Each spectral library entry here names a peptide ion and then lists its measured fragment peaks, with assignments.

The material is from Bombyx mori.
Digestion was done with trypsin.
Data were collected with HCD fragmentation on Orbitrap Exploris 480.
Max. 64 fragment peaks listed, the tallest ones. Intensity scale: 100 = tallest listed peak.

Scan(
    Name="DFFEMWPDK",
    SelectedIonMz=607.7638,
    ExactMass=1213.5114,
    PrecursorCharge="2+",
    mass=np.array([129.103, 130.066, 130.087, 136.076, 143.118, 147.113, 157.134, 159.092, 170.060, 175.087, 175.119, 179.118, 185.092, 190.086, 195.113, 199.145, 207.114, 213.088, 217.097, 233.129, 235.108, 249.123, 260.198, 261.124, 262.141, 263.104, 277.119, 302.100, 307.214, 331.235, 335.209, 341.184, 359.193, 408.161, 410.171, 444.247, 530.281, 545.273, 548.236, 593.333, 619.271, 643.367, 676.313, 708.359, 710.377, 711.376, 733.365, 772.405, 773.425, 781.413, 782.418, 787.347, 805.356, 821.443, 873.453, 878.465, 879.468, 883.441, 901.450, 952.428, 954.479, 987.523, 988.528, 1000.517]),
    rel_int=np.array([21.0, 11.8, 13.7, 22.4, 4.3, 31.8, 4.4, 20.7, 3.6, 9.8, 5.2, 4.0, 4.1, 3.7, 12.7, 4.6, 10.3, 6.3, 5.7, 4.6, 100.0, 9.7, 7.0, 8.1, 9.9, 23.5, 22.5, 4.2, 49.8, 5.4, 58.5, 5.5, 74.0, 9.3, 4.1, 3.8, 4.1, 17.2, 4.8, 5.2, 10.1, 4.1, 13.5, 9.5, 4.4, 6.1, 5.3, 7.3, 5.7, 5.2, 9.5, 3.9, 16.8, 6.6, 4.8, 21.2, 56.2, 5.0, 16.4, 17.0, 9.4, 5.6, 6.8, 3.6]),
    label=["y1-H2O", "", "y1-NH3", "", "", "y1", "", "imm(W)", "", "", "", "", "", "", "", "", "", "", "", "", "a2", "", "", "", "y2", "b2", "", "", "", "", "", "y3-H2O", "y3", "FEM internal", "b3", "", "", "y4", "", "", "", "", "y5", "", "", "", "", "", "", "", "", "y6-H2O", "y6", "", "", "", "", "", "", "y7", "", "", "", ""]
)
How sure: very high, 99%

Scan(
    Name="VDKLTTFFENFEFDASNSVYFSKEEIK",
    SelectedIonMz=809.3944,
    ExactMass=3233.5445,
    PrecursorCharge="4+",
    mass=np.array([226.085, 226.117, 231.114, 234.124, 235.107, 244.094, 244.130, 249.125, 259.110, 260.198, 262.118, 263.103, 267.151, 271.105, 277.119, 283.144, 295.147, 316.152, 334.140, 371.232, 374.135, 389.238, 391.161, 392.151, 438.269, 456.284, 457.169, 475.175, 500.275, 518.285, 538.230, 557.332, 587.314, 646.385, 658.388, 672.344, 715.864, 733.414, 734.401, 751.387, 769.440, 784.359, 787.446, 805.448, 873.918, 880.483, 882.434, 897.434, 934.509, 937.949, 938.448, 946.955, 952.519, 1020.491, 1043.544, 1078.011, 1081.552, 1142.608, 1195.598, 1229.647, 1343.688, 1430.719, 1501.749, 1616.764]),
    rel_int=np.array([11.2, 11.4, 14.8, 24.8, 11.9, 14.8, 11.4, 53.0, 10.8, 38.8, 13.6, 25.5, 18.7, 9.4, 50.2, 10.0, 9.4, 15.1, 13.4, 9.9, 29.9, 12.2, 31.1, 11.4, 12.7, 18.6, 9.8, 9.2, 9.1, 17.6, 10.3, 18.0, 9.1, 15.1, 15.9, 12.7, 20.6, 46.0, 22.5, 35.4, 9.6, 14.1, 15.4, 40.9, 9.4, 53.4, 57.4, 16.0, 9.6, 10.8, 14.8, 30.6, 17.7, 12.5, 100.0, 10.7, 20.4, 31.5, 26.0, 29.7, 25.0, 24.3, 13.7, 15.7]),
    label=["EN-H2O internal", "", "TF-H2O internal", "NF-CO internal", "FS internal", "EN internal", "DK internal", "TF internal", "FE-H2O internal", "y2", "NF internal", "FD internal", "FF-CO internal", "", "FE internal", "", "FF internal", "", "FDA internal", "y3-H2O", "", "y3", "FEN internal", "", "b4-H2O", "b4", "", "", "y4-H2O", "y4", "FFEN internal", "b5", "", "y5", "b6", "y11²⁺", "y12²⁺", "y6", "", "y13²⁺", "", "", "b7-H2O", "b7", "y15-NH3²⁺", "y7", "y15²⁺", "", "b8-H2O", "y16-H2O²⁺", "y16-NH3²⁺", "y16²⁺", "b8", "y17²⁺", "y8", "", "b9", "y9", "b10", "y10", "y11", "y12", "y13", "y14"]
)
How sure: very high, 99%

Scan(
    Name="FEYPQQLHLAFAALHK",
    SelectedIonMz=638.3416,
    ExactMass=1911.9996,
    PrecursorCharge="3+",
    mass=np.array([151.051, 152.082, 156.077, 159.092, 173.129, 175.119, 180.078, 185.165, 186.092, 200.140, 213.161, 226.120, 231.113, 242.151, 249.124, 251.123, 266.162, 276.168, 277.119, 284.172, 297.136, 315.146, 325.130, 340.189, 341.223, 343.139, 354.179, 453.188, 467.263, 468.284, 471.200, 486.293, 522.792, 523.293, 539.320, 600.736, 604.324, 609.741, 617.936, 629.812, 680.392, 680.879, 686.409, 693.348, 737.424, 749.477, 757.437, 787.461, 788.458, 806.435, 818.953, 870.530, 917.472, 934.497, 936.532, 1007.576, 1045.562, 1062.580, 1063.589, 1077.582, 1097.559, 1120.675, 1190.671, 1191.657]),
    rel_int=np.array([6.7, 77.6, 8.5, 8.4, 7.6, 26.5, 14.2, 54.1, 10.2, 8.9, 18.5, 20.2, 7.2, 9.2, 78.3, 10.1, 13.5, 10.0, 68.4, 28.0, 45.0, 19.2, 17.1, 7.8, 11.5, 21.8, 15.9, 8.7, 8.6, 7.4, 9.5, 51.1, 12.3, 18.7, 7.1, 7.2, 7.9, 18.7, 17.3, 39.9, 7.9, 6.4, 17.8, 24.2, 31.6, 6.6, 15.1, 18.2, 20.9, 24.5, 10.3, 10.6, 14.0, 100.0, 8.9, 17.7, 10.0, 9.3, 15.8, 8.6, 52.8, 6.6, 9.7, 7.2]),
    label=["", "", "", "", "", "", "", "", "", "", "", "", "", "", "a2", "", "y2-H2O", "", "b2", "y2", "", "", "", "", "", "", "PQQ internal", "", "PQQL internal", "y4", "", "", "", "", "y5", "", "PQQLH internal", "", "", "", "y12-NH3²⁺", "", "y6", "", "y13²⁺", "", "y7", "", "", "b14-H2O²⁺", "y14²⁺", "y8", "", "", "", "y9", "", "", "", "", "", "y10", "", ""]
)
How sure: very high, 99%